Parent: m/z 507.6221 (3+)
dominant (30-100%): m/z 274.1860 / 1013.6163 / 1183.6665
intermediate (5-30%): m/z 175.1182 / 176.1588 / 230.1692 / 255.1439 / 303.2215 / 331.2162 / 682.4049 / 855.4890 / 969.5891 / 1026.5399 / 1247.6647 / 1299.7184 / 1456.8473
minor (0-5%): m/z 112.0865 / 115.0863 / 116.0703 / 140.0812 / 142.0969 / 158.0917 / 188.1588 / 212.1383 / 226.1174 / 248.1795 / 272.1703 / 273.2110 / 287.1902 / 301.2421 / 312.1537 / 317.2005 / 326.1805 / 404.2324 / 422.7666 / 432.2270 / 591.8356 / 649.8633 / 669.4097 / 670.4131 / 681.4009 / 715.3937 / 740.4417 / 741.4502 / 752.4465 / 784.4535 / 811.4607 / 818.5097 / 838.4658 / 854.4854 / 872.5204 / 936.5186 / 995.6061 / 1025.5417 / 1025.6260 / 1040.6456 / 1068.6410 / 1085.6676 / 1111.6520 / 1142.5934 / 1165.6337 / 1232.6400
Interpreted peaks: 175.12 = y1 +R; 274.19 = y2 +V; 317.20 = b1 +(tmt)-S; 432.23 = b2 +D; 936.52 = b4 +M(ox)K(tmt); 1247.66 = b7 +PVD; 158.09 = y1-NH3; 1025.63 = y7-CH4SO; 872.52 = b4-CH4SO; 1068.64 = b6-CH4SO; 1183.67 = b7-CH4SO; 404.23 = a2; 312.15 = int. PVD; 669.41 = int. K(tmt)PVD; 112.09 = immonium R-NH3; 230.17 = whole tag
Peptide: (tmt)-SDM(ox)K(tmt)PVDVR, probability 98%
Modifications: a TMT 6/10/11-plex tag on the N-terminus, oxidation on M3 and a TMT 6/10/11-plex tag on K4 | Elemental formula: C59[13C]8H115N15[15N]2O20S | Monoisotopic mass: 1519.8434 Da | Intensity explained: 41% | Cleavages seen: 5 of 8 | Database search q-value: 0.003 | Source protein: Ig-like domain-containing protein (NEMVEDRAFT_v1g384, A7SVH4) | Position in protein: 326-334 | Organism: Nematostella vectensis | Measured neutral mass: 1519.844 Da | Order not fixed by the main ion series: M3-K4, P5-D7

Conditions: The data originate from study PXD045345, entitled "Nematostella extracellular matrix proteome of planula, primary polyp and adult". The sample comes from Nematostella vectensis. Conditions of this sample: material: decellularized mesoglea (extracellular matrix). Proteolysis: trypsin. What were the spectra measured on? Q Exactive.